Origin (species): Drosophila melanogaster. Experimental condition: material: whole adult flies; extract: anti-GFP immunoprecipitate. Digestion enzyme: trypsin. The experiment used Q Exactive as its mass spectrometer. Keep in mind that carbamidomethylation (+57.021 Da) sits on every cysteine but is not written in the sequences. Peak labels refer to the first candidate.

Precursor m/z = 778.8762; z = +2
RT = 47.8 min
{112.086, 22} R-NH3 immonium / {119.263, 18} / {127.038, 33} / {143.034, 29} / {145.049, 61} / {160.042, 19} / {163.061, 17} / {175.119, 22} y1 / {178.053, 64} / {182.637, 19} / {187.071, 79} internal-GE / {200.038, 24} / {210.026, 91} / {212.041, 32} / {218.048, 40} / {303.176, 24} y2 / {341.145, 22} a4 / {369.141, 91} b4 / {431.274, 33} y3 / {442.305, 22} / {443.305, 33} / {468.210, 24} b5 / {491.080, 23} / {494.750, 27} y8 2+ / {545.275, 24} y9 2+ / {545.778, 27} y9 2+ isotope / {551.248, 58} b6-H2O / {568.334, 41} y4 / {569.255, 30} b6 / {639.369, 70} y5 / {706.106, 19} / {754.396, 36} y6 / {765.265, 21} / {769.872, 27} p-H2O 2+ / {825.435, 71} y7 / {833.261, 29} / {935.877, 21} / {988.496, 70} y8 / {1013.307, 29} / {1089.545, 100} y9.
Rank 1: [Gln->pyro-Glu]-QAGEVTYADAHKQR (confidence 0.99)
Calculated monoisotopic mass: 1555.7379 Da
Protein: Serine-arginine protein 55 (B52, P26686)
Stretches of unproven order: Q1-E4